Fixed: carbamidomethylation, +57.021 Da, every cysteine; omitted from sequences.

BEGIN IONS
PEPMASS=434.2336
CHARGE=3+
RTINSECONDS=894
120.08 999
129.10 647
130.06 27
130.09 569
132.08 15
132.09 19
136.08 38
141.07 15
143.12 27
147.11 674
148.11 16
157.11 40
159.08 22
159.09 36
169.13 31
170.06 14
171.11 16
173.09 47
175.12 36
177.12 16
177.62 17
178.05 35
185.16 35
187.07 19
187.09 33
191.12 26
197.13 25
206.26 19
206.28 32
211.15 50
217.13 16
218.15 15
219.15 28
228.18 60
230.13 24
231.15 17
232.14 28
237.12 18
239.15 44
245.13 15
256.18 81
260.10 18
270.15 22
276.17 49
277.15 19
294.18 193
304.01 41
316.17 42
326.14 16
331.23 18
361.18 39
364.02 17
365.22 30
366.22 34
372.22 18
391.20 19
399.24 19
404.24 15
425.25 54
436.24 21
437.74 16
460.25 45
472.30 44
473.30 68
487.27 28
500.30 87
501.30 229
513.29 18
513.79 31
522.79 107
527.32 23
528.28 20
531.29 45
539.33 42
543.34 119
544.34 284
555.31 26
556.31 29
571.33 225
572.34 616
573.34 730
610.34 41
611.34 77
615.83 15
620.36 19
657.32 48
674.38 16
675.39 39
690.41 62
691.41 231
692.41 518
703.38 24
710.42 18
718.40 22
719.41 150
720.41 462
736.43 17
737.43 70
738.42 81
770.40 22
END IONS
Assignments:
m/z 157.11: y1-H2O
m/z 175.12: y1
m/z 191.12: b3-H2O(2+)
m/z 232.14: y2
m/z 361.18: y3
m/z 399.24: b3
m/z 460.25: y4
m/z 528.28: b4
m/z 531.29: y5
m/z 657.32: b5
m/z 770.40: b6
Suggested sequence: RLEEELAVEGR, highly likely
Mass error: +0.5 ppm
Bond coverage: 8 of 10
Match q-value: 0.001
Protein's organism: Homo sapiens
Observed mass: 1299.679 Da
Order not fixed by the main ion series: R1-E3
Apparently also in the isolation window: RVPFAFK, 2+, precursor 432.76. Ions: y1 147.11, b2 256.18, y2 294.18, y3 365.22, b4 500.30, b5 571.33, b6 718.40

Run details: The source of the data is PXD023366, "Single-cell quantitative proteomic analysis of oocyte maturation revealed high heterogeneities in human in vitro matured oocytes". The sample originates from Homo sapiens. Recorded for this sample: material: oocyte (single cell); time: metaphase II; treatment: in vitro maturation. The proteins underwent trypsin digestion. How were the spectra acquired? On Q Exactive HF, using HCD.